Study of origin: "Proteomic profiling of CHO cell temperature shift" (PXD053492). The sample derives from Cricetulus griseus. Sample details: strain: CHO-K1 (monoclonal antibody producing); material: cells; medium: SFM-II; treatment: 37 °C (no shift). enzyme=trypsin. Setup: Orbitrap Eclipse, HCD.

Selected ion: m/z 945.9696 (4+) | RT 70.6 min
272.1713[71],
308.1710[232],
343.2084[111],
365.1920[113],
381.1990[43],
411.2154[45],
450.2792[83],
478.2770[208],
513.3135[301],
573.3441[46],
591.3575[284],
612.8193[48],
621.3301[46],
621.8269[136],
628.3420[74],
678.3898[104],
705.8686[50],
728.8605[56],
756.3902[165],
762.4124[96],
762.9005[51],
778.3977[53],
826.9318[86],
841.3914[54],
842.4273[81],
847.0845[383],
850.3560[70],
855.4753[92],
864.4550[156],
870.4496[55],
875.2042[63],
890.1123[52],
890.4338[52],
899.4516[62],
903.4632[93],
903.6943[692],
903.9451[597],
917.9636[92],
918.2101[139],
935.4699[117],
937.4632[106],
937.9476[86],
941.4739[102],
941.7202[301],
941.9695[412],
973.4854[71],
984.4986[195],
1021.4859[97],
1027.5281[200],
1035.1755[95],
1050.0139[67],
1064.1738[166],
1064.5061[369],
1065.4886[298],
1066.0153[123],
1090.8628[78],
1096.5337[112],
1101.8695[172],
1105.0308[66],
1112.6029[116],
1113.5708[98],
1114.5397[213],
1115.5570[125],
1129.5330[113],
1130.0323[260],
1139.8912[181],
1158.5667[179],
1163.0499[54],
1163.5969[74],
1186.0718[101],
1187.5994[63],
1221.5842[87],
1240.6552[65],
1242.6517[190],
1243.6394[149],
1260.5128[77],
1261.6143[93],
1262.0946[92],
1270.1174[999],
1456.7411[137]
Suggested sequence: LGHGLLSGEYSKPALESGDGEQVSEQKEVQDGIAPR - firm
Modified residues: none
Precursor error: -2.9 ppm
Bond coverage: 27 of 35
Precursor neutral mass: 3779.849 Da
Order not fixed by the main ion series: L1-H3, G8-E9, G18-D19, G20-E21, S24-E25, G32-I33, P35-R36
What each peak is:
y24²⁺ 1270.12
parent-NH3⁴⁺ iso1 941.97
y24³⁺ 847.08
y30³⁺ iso1 1064.51
y5 513.31
parent-NH3⁴⁺ 941.72
b6 591.36
y21²⁺ iso1 1130.03
b3 308.17
b11 1114.54
b5 478.28
b10 1027.53
y9 984.50
b12 1242.65
y33³⁺ 1158.57
y31³⁺ 1101.87
y30³⁺ 1064.17
y7 756.39
b9 864.46
y13 1456.74
b12²⁺ 621.83
y17²⁺ 935.47
y10 1112.60
b4 365.19
y21²⁺ 1129.53
b11-H2O 1096.53
y3 343.21
b7 678.39
parent-H2O⁴⁺ 941.47
y22²⁺ 1186.07
y19²⁺ 1021.49
b15²⁺ 762.41
y29³⁺ 1035.18
y24-NH3²⁺ 1261.61
b25-H2O²⁺ 1262.09
y8 855.48
y23²⁺ 1221.58
b16²⁺ 826.93
a5 450.28
y15²⁺ 842.43
y6 628.34
y2 272.17
b22-NH3²⁺ 1105.03
y11 1240.66
y13²⁺ 728.86
b17²⁺ 870.45
b23²⁺ 1163.05
y14²⁺ 778.40
b26³⁺ 890.43
b14²⁺ 705.87
b12-H2O²⁺ 612.82
b6-H2O 573.34